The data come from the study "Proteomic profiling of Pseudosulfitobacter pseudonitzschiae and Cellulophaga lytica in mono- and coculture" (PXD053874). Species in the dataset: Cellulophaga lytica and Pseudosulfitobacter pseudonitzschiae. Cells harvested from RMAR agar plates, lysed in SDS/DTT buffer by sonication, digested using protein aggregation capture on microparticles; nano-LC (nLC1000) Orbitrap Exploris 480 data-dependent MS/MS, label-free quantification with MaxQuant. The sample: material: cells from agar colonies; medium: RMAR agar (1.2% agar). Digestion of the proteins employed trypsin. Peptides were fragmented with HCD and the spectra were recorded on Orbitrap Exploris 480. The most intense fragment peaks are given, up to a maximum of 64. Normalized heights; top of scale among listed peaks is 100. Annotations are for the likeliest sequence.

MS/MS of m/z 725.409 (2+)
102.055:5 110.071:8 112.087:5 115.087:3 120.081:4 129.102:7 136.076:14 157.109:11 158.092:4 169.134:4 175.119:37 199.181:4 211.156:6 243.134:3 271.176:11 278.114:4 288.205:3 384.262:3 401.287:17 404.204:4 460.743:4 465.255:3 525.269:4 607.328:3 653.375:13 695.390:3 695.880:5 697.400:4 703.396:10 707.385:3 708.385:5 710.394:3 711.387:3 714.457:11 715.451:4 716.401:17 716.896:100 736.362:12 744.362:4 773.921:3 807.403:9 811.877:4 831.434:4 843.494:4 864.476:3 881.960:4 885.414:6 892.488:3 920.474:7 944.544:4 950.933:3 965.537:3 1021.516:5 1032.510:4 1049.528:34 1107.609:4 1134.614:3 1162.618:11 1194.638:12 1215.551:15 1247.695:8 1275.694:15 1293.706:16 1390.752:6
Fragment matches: prec-NH3²⁺ 716.90 | y1 175.12 | b9 1049.53 | y3 401.29 | prec-H2O²⁺ 716.40 | y11 1293.71 | b11 1275.69 | imm(Y) 136.08 | y10 1194.64 | b6 736.36 | b10 1162.62 | y2-NH3 271.18 | y1-H2O 157.11 | y6 714.46 | b7 807.40 | a11 1247.70 | b8 920.47 | imm(R-NH3) 112.09 | imm(E) 102.06 | b9²⁺ 525.27 | y9 1107.61 | y8 944.54 | y1-NH3 158.09 | b7²⁺ 404.20 | b9-NH3 1032.51 | y7 843.49 | b8²⁺ 460.74 | y3-NH3 384.26 | a10 1134.61 | b5 607.33 | y2 288.21 | a8 892.49 | int(IE) 243.13
Possible peptides: {"RVSYTEAIEILR": "confident"}
Formula: C64H108N18O20
Intensity explained: 72%
Backbone bonds with an ion: 11 of 11
Measured neutral mass: 1448.803 Da
Residues the ladder does not order: none